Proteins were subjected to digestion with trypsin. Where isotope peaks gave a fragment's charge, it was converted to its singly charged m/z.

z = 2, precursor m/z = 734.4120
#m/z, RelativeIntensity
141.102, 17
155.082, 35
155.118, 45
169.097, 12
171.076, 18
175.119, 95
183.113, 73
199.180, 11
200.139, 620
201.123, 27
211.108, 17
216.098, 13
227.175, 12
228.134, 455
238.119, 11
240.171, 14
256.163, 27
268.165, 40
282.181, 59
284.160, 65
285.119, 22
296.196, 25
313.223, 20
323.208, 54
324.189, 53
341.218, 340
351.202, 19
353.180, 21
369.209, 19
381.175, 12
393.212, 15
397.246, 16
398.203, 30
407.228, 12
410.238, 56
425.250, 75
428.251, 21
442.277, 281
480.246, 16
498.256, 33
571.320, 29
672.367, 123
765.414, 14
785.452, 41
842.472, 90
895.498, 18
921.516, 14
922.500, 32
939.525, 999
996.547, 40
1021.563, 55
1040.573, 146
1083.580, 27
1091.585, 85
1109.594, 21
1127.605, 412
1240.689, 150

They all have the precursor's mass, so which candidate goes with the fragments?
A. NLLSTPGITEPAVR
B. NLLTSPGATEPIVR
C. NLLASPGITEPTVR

A (NLLSTPGITEPAVR).

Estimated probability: 0.99
Peaks accounted for: internal-PA-CO = 141.102 | internal-PG = 155.082 | internal-PA = 169.097 | y_1 = 175.119 | internal-LS-H2O = 183.113 | internal-LL-CO = 199.180 | a_2 = 200.139 | internal-LS = 201.123 | b_2-NH3 = 211.108 | internal-LL = 227.175 | b_2 = 228.134 | internal-PGI = 268.165 | a_3 = 313.223 | b_3-H2O = 323.208 | b_3-NH3 = 324.189 | b_3 = 341.218 | b_4-H2O = 410.238 | y_4-NH3 = 425.250 | b_4 = 428.251 | y_4 = 442.277 | internal-PGITE = 498.256 | y_5 = 571.320 | y_6 = 672.367 | y_7 = 785.452 | y_8 = 842.472 | y_9-H2O = 921.516 | y_9-NH3 = 922.500 | y_9 = 939.525 | y_10 = 1040.573 | y_11-H2O = 1109.594 | y_11 = 1127.605 | y_12 = 1240.689